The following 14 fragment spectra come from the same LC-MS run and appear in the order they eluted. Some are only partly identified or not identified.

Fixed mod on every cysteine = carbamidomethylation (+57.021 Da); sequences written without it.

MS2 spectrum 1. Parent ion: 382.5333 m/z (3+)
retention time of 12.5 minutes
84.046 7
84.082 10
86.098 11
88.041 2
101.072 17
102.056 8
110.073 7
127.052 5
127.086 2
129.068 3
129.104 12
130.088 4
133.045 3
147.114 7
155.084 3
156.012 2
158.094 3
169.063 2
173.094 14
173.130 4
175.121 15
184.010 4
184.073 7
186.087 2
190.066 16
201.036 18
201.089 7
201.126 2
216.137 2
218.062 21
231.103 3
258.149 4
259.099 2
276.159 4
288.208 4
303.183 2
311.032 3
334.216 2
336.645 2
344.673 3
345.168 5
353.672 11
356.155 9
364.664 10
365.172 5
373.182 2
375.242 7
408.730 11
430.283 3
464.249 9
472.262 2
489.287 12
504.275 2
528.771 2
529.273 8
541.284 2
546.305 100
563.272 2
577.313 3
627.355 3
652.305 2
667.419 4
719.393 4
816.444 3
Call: AEEPSKVEEK (confident, 99%)
Error: +14.7 ppm | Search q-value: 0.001 | Termini: one end was not made by the enzyme
Fragment assignments: {"84.046": "E-H2O immonium", "84.082": "K-NH3 immonium", "102.056": "E immonium", "129.104": "y1-H2O", "130.088": "y1-NH3", "147.114": "y1", "173.094": "a2", "201.089": "b2", "258.149": "y2-H2O", "276.159": "y2", "408.730": "y7^2", "464.249": "y8-H2O^2", "504.275": "y4", "528.771": "y9-H2O^2", "719.393": "y6", "816.444": "y7"}

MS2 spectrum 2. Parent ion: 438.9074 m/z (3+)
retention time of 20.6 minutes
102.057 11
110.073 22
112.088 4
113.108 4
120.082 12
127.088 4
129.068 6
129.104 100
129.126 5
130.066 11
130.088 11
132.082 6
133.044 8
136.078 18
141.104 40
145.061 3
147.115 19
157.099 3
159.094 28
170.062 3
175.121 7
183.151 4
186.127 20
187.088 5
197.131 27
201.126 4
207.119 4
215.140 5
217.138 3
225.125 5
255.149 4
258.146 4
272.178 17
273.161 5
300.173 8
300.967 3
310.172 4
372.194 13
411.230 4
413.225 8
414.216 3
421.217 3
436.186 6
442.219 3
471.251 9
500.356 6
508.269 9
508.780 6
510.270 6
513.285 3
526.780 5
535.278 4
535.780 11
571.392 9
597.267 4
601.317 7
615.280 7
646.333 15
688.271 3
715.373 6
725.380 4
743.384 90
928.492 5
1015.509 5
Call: IWSGKPPICEK (confident, 99%)
Error: +15.3 ppm | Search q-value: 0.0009 | Termini: one end was not made by the enzyme
Fragment assignments: {"102.057": "E immonium", "129.104": "y1-H2O", "130.066": "y2-NH3^2", "130.088": "y1-NH3", "133.044": "C(cam) immonium", "147.115": "y1", "159.094": "W immonium", "258.146": "y2-H2O", "272.178": "a2", "300.173": "b2", "310.172": "y8^3", "372.194": "y6^2", "436.186": "y3", "508.269": "y9^2", "601.317": "y10^2", "646.333": "y5", "725.380": "y6-H2O", "743.384": "y6", "928.492": "y8", "1015.509": "y9"}

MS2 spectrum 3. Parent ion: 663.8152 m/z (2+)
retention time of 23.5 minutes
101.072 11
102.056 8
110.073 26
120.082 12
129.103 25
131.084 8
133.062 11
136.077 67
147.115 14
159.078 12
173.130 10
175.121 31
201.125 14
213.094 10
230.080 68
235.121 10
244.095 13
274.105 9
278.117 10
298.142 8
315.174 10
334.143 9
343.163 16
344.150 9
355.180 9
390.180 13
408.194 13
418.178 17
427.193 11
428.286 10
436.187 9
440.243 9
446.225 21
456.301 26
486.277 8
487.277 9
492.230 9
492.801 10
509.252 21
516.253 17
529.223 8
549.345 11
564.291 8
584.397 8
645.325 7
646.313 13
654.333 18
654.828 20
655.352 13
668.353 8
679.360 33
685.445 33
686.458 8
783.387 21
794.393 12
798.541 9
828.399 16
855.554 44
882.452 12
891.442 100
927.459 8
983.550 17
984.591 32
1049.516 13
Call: GGYGTPDGLGGYGR (fairly confident, 90%)
Error: +11.9 ppm | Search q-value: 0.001 | Termini: one end was not made by the enzyme
Fragment assignments: {"136.077": "Y immonium", "175.121": "y1", "278.117": "b3", "343.163": "internal DGLG", "408.194": "a5", "418.178": "b5-H2O", "436.187": "b5", "446.225": "y9^2", "492.230": "y5-NH3", "509.252": "y5", "516.253": "y11-H2O^2", "679.360": "y7", "794.393": "y8", "891.442": "y9", "1049.516": "y11"}

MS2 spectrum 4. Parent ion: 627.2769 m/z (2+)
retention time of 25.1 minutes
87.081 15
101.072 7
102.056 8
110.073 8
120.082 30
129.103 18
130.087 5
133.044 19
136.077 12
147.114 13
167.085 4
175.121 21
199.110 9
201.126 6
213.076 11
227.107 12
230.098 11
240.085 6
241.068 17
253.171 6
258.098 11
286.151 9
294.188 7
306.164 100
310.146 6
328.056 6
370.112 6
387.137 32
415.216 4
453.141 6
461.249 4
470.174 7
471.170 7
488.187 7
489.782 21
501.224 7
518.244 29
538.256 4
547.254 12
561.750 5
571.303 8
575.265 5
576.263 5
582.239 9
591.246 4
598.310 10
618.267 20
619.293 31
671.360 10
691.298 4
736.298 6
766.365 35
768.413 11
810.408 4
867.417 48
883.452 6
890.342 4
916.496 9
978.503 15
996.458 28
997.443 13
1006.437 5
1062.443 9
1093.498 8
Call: CPETFTPDMR (confident, 99%)
Error: +14.0 ppm | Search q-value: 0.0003 | Termini: one end was not made by the enzyme
Fragment assignments: {"102.056": "E immonium", "120.082": "F immonium", "133.044": "a1", "175.121": "y1", "199.110": "internal TP", "227.107": "internal PE", "230.098": "a2", "240.085": "b2-H2O", "258.098": "b2", "306.164": "y2", "310.146": "y5^2", "387.137": "b3", "470.174": "b4-H2O", "488.187": "b4", "501.224": "y4-NH3", "518.244": "y4", "538.256": "y9-H2O^2", "547.254": "y9^2", "618.267": "p-H2O^2", "619.293": "y5", "736.298": "b6", "766.365": "y6", "867.417": "y7", "996.458": "y8", "1093.498": "y9"}

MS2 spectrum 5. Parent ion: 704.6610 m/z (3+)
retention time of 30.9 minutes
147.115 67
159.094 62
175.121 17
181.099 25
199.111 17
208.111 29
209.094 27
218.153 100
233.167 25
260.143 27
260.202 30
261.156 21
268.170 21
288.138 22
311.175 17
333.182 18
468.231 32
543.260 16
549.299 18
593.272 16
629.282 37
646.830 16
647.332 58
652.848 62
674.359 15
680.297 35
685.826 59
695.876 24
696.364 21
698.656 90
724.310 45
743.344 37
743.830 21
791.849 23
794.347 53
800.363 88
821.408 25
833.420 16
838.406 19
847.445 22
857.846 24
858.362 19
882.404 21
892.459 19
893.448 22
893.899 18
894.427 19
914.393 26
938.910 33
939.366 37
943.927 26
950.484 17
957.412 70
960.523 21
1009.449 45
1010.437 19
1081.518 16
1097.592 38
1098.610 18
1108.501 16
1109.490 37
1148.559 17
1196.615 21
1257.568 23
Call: QPTWNDLGDKYNSMEDAK (confident, 99%)
Error: +16.4 ppm | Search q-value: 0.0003 | Termini: one end was not made by the enzyme
Fragment assignments: {"147.115": "y1", "159.094": "W immonium", "181.099": "internal PT-H2O", "199.111": "internal PT", "208.111": "b2-H2O", "209.094": "b2-NH3", "218.153": "y2", "288.138": "y5-H2O^2", "333.182": "y3", "543.260": "y9^2", "593.272": "y5", "629.282": "y11^2", "680.297": "y6", "685.826": "y12^2", "698.656": "p-H2O^3", "724.310": "b6-H2O", "743.344": "y13^2", "791.849": "y14-NH3^2", "794.347": "y7", "800.363": "y14^2", "894.427": "b8-H2O", "938.910": "b16-H2O^2", "943.927": "y16^2", "957.412": "y8", "1009.449": "b9-H2O", "1010.437": "b9-NH3", "1257.568": "y11"}

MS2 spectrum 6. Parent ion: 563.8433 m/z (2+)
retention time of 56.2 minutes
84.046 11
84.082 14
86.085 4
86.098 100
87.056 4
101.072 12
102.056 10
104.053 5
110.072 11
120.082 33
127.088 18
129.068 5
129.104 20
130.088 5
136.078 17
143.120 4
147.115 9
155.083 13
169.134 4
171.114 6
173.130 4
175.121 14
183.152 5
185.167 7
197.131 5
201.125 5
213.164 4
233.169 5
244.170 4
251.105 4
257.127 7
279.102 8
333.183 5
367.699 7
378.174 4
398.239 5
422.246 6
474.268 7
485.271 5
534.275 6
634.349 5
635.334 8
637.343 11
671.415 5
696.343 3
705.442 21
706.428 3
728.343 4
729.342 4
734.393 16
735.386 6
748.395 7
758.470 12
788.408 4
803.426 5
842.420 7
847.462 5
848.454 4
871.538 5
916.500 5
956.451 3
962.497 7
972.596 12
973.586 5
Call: GPPGLPPLPGPK (tentative, 55%); or none of these (tentative, 45%)
Fragment assignments: {"84.082": "K-NH3 immonium", "86.098": "L/I immonium", "127.088": "a2", "129.104": "y1-H2O", "130.088": "y1-NH3", "147.115": "y1", "155.083": "b2", "244.170": "y2", "398.239": "y4", "422.246": "b5", "705.442": "y7", "972.596": "y10"}

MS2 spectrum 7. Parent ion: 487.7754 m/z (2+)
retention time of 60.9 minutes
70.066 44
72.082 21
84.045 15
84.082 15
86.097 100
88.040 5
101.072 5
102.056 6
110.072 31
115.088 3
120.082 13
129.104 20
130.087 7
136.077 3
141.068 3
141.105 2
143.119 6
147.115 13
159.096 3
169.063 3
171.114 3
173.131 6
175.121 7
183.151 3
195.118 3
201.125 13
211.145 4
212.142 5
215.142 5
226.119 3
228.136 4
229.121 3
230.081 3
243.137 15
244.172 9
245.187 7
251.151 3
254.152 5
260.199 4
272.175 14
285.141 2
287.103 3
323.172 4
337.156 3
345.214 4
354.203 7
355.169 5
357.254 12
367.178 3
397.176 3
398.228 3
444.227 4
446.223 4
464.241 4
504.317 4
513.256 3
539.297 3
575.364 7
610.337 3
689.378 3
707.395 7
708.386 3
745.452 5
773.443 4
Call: DNGLAFPLK (fairly confident, 95%)
Error: +13.3 ppm | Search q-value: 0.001 | Termini: one end was not made by the enzyme
Fragment assignments: {"70.066": "P immonium", "84.082": "K-NH3 immonium", "86.097": "L/I immonium", "88.040": "a1", "120.082": "F immonium", "129.104": "y1-H2O", "130.087": "y1-NH3", "143.119": "internal GL-CO", "147.115": "y1", "171.114": "internal GL", "183.151": "internal PL-CO", "211.145": "internal PL", "230.081": "b2", "260.199": "y2", "287.103": "b3", "357.254": "y3", "504.317": "y4", "575.364": "y5"}

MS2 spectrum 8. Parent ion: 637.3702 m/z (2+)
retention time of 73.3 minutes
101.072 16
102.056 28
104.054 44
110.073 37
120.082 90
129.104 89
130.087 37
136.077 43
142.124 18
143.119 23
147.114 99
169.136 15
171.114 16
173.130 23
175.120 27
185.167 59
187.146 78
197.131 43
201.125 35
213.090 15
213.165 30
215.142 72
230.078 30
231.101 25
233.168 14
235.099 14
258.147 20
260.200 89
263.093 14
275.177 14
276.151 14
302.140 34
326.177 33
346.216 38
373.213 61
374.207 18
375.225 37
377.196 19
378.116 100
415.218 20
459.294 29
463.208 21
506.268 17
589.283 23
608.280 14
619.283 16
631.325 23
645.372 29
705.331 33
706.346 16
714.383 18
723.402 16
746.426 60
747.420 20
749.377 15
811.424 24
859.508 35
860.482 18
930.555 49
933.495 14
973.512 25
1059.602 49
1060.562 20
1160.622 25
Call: ITEALTWLAQK (confident, 99%)
Error: +14.2 ppm | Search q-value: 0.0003 | Termini: one end was not made by the enzyme
Fragment assignments: {"101.072": "Q immonium", "102.056": "E immonium", "129.104": "y1-H2O", "130.087": "y1-NH3", "147.114": "y1", "187.146": "a2", "197.131": "b2-H2O", "215.142": "b2", "258.147": "y2-NH3", "275.177": "y2", "326.177": "b3-H2O", "346.216": "y3", "415.218": "b4", "459.294": "y4", "645.372": "y5", "746.426": "y6", "859.508": "y7", "930.555": "y8", "1059.602": "y9", "1160.622": "y10"}

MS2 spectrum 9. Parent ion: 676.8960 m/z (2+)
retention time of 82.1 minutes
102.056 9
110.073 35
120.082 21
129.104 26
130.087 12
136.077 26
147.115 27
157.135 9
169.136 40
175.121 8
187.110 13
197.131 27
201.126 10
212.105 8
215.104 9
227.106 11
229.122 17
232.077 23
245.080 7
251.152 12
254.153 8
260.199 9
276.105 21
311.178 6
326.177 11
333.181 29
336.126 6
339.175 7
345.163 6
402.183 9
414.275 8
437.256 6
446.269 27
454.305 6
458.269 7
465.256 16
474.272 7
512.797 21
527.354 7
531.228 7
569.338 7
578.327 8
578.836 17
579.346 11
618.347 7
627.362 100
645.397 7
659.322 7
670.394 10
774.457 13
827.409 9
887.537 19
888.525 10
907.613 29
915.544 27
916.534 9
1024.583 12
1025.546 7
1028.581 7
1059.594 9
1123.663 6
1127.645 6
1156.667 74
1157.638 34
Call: VPPGSPVVNALFR (leaning, 65%); or none of these (doubtful, 35%)
Fragment assignments: {"120.082": "F immonium", "169.136": "a2", "175.121": "y1", "197.131": "b2", "578.836": "y11^2", "618.347": "y12-H2O^2", "627.362": "y12^2", "915.544": "y8", "1059.594": "y10", "1156.667": "y11"}

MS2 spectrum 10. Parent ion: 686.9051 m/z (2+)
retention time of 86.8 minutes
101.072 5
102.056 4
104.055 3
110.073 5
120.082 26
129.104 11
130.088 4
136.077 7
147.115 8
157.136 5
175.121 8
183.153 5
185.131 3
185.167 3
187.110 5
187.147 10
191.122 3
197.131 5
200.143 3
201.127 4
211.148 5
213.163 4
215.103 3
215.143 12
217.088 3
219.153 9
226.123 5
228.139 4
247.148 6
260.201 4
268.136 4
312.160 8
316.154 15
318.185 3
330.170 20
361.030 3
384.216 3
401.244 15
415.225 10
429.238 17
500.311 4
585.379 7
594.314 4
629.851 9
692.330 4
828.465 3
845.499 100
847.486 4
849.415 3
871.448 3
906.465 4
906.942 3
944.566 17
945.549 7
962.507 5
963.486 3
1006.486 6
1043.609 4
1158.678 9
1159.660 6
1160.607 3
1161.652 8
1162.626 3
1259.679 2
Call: ITDVVPYPISLR (confident, 99%)
Error: +14.2 ppm | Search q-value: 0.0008 | Termini: one end was not made by the enzyme
Fragment assignments: {"136.077": "Y immonium", "175.121": "y1", "183.153": "internal PI-CO", "187.110": "internal DV-CO", "187.147": "a2", "197.131": "b2-H2O", "201.127": "internal IS", "211.148": "internal PI", "215.103": "internal DV", "215.143": "b2", "312.160": "b3-H2O", "316.154": "internal TDV", "330.170": "b3", "401.244": "a4", "415.225": "internal TDVV", "429.238": "b4", "585.379": "y5", "828.465": "y7-NH3", "845.499": "y7", "944.566": "y8"}

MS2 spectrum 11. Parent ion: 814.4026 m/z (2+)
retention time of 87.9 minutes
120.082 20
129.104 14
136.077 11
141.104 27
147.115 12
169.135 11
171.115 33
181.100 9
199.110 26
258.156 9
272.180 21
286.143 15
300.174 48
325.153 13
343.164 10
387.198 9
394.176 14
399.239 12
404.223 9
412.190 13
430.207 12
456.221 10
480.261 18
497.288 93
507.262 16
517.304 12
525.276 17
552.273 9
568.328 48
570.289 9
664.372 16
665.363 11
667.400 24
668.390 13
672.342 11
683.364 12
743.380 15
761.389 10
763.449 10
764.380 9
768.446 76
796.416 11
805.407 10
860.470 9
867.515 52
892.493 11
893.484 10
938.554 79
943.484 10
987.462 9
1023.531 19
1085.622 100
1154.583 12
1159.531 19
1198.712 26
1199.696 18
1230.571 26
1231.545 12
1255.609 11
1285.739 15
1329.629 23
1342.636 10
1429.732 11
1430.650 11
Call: TPSSTMMEVFLQEK (confident, 99%)
Error: +16.8 ppm | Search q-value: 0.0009 | Termini: one end was not made by the enzyme
Fragment assignments: {"120.082": "F immonium", "129.104": "y1-H2O", "147.115": "y1", "171.115": "a2", "181.100": "b2-H2O", "199.110": "b2", "286.143": "b3", "387.198": "y3-NH3", "404.223": "y3", "456.221": "b5-H2O", "517.304": "y4", "664.372": "y5", "763.449": "y6", "805.407": "p-H2O^2", "892.493": "y7", "1023.531": "y8", "1154.583": "y9", "1255.609": "y10", "1342.636": "y11"}

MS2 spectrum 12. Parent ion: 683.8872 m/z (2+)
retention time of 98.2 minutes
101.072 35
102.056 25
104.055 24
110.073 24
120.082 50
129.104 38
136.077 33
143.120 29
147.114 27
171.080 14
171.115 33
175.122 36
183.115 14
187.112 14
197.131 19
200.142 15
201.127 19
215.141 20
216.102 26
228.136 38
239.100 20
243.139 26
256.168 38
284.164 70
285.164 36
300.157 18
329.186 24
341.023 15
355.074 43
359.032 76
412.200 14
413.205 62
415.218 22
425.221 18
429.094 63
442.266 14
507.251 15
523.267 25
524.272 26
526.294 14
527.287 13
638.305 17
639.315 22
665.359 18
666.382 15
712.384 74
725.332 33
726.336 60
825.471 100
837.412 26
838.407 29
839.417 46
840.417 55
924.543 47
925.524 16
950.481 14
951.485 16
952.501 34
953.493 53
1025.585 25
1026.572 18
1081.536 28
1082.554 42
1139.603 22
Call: INNTVLGYFIGR (confident, 99%)
Error: +14.2 ppm | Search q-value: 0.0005 | Termini: one end was not made by the enzyme
Fragment assignments: {"120.082": "F immonium", "136.077": "Y immonium", "175.122": "y1", "200.142": "a2", "228.136": "b2", "425.221": "b4-H2O", "712.384": "y6", "825.471": "y7", "924.543": "y8", "1025.585": "y9"}

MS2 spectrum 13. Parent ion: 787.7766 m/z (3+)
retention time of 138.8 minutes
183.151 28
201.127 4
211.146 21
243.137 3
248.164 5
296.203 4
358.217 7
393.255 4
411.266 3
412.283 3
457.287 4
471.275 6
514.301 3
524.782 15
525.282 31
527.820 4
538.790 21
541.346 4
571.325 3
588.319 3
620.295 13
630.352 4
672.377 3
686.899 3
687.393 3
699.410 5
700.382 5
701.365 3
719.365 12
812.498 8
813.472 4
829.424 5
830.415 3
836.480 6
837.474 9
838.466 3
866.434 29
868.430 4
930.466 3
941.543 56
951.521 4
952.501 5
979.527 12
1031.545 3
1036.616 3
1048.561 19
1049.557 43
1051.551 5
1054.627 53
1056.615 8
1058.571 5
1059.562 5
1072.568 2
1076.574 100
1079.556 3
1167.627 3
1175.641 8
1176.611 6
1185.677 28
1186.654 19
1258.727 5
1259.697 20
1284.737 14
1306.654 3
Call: unidentified

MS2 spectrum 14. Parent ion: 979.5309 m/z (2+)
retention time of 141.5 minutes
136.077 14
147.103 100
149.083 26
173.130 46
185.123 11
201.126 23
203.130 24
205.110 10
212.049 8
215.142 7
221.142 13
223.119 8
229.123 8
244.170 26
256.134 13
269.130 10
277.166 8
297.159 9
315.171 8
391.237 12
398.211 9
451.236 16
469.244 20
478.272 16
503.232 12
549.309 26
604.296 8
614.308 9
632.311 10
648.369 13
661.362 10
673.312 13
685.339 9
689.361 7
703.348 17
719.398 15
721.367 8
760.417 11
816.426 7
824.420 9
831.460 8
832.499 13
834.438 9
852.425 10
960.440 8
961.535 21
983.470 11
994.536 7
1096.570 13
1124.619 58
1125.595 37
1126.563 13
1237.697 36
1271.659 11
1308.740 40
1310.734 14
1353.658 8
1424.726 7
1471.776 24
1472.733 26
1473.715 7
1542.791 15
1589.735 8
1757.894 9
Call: TVGGTAYAIYELAVASFPK (confident, 99%)
Error: +14.1 ppm | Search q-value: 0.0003 | Termini: one end was not made by the enzyme
Fragment assignments: {"136.077": "Y immonium", "173.130": "a2", "201.126": "b2", "244.170": "y2", "297.159": "b4-H2O", "315.171": "b4", "391.237": "y3", "398.211": "b5-H2O", "469.244": "b6-H2O", "478.272": "y4", "549.309": "y5", "632.311": "b7-H2O", "648.369": "y6", "703.348": "b8-H2O", "719.398": "y7", "721.367": "b8", "816.426": "b9-H2O", "832.499": "y8", "834.438": "b9", "961.535": "y9", "1124.619": "y10", "1126.563": "b11", "1237.697": "y11", "1308.740": "y12", "1471.776": "y13", "1542.791": "y14", "1757.894": "y17"}

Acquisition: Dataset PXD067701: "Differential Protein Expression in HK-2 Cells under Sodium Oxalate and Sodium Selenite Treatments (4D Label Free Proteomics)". The sample derives from Homo sapiens. The proteins underwent trypsin digestion. The spectra come from Q Exactive, and fragmentation was by HCD.